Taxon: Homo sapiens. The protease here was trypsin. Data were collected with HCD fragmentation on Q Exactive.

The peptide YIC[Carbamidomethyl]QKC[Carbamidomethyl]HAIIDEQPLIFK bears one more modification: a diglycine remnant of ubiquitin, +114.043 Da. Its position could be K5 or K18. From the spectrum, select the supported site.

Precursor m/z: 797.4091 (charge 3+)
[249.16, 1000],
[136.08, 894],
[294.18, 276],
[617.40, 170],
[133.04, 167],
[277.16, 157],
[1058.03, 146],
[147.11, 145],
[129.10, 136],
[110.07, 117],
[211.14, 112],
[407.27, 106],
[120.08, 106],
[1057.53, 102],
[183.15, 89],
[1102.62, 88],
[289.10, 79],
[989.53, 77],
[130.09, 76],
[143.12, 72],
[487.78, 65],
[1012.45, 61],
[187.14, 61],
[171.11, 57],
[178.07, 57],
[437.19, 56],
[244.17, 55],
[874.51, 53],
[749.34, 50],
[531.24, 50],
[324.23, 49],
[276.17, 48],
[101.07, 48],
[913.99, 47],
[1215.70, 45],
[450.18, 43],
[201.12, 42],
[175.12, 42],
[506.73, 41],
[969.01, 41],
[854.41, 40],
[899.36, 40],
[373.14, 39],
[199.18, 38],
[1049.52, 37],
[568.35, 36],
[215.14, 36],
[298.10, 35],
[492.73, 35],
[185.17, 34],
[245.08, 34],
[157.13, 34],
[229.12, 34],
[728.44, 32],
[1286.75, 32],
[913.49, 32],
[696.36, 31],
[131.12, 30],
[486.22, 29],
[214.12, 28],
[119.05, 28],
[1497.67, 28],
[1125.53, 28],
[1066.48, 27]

The modification resides on K5; written in full, YIC[Carbamidomethyl]QK[GG]C[Carbamidomethyl]HAIIDEQPLIFK. When tested against y1 at 147.11, y2 at 294.18 and y5 at 617.40, the placement at K5 holds and the placement at K18 does not.

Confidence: secure, 99%
Fragment matches:
- 101.07: immonium Q
- 110.07: immonium H
- 120.08: immonium F
- 129.10: y1-H2O
- 130.09: y1-NH3
- 133.04: immonium C(cam)
- 136.08: immonium Y
- 147.11: y1
- 183.15: int. PL-CO
- 201.12: int. ID-CO
- 211.14: int. PL
- 229.12: int. ID
- 245.08: int. DE
- 249.16: a2
- 276.17: y2-H2O
- 277.16: b2
- 289.10: int. C[Carbamidomethyl]Q
- 294.18: y2
- 298.10: int. C[Carbamidomethyl]H
- 324.23: int. PLI
- 373.14: int. DEQ
- 407.27: y3
- 437.19: b3
- 486.22: int. IDEQ
- 531.24: int. C[Carbamidomethyl]QK[GG]
- 617.40: y5
- 728.44: y6-NH3
- 874.51: y7
- 913.49: y14^2+
- 913.99: y14^2+ isotope
- 969.01: y15-NH3^2+
- 989.53: y8
- 1057.53: y16^2+
- 1058.03: y16^2+ isotope
- 1102.62: y9
- 1215.70: y10
- 1286.75: y11